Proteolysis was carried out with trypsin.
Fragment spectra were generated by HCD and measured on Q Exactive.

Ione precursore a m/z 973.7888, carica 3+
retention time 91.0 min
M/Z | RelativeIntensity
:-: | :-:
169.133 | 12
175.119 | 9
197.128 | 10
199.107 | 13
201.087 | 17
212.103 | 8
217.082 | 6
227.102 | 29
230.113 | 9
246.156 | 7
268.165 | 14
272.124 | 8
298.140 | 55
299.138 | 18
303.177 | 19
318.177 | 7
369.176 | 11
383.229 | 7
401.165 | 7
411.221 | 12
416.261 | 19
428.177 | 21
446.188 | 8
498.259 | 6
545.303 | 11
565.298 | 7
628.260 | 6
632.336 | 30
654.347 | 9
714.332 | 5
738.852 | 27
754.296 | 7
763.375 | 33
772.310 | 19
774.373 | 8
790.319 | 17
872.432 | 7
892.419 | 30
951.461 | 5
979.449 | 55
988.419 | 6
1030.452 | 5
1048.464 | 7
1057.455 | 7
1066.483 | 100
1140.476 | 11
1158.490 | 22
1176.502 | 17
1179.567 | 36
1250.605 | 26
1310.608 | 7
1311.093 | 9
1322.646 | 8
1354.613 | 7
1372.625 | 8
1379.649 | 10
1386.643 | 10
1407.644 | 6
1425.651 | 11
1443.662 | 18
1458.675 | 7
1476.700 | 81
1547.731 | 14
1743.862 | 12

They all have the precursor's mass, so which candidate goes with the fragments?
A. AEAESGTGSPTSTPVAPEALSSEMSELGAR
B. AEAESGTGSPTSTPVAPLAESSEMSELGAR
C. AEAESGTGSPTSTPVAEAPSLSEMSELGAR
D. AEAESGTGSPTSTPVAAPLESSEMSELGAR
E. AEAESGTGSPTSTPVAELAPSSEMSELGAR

Which one? A, AEAESGTGSPTSTPVAPEALSSEMSELGAR. The matched b and y ions number 27 for A, 25 for B, 24 for C, 24 for D and 24 for E.

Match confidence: 0.99
Identified fragments:
* 175.12 = y1
* 246.16 = y2
* 303.18 = y3
* 416.26 = y4
* 545.30 = y5
* 632.34 = y6
* 763.38 = y7
* 892.42 = y8
* 979.45 = y9
* 1066.48 = y10
* 1179.57 = y11
* 1250.61 = y12
* 1379.65 = y13
* 1476.70 = y14
* 738.85 = y14 2+
* 1547.73 = y15
* 774.37 = y15 2+
* 1743.86 = y17
* 872.43 = y17 2+
* 201.09 = b2
* 272.12 = b3
* 401.17 = b4
* 790.32 = b9
* 988.42 = b11
* 1176.50 = b13
* 1372.63 = b15
* 1443.66 = b16
* 1048.46 = y10-H2O
* 1458.68 = y14-H2O
* 628.26 = b7-H2O
* 772.31 = b9-H2O
* 1158.49 = b13-H2O
* 1354.61 = b15-H2O
* 1425.65 = b16-H2O
* 169.13 = int. PV-CO
* 197.13 = int. PV
* 199.11 = int. PT
* 217.08 = int. ES
* 227.10 = int. PE
* 268.17 = int. PVA
* 298.14 = int. APE
* 369.18 = int. APEA
* 411.22 = int. PEAL
* 498.26 = int. PEALS
* 565.30 = int. PVAPEA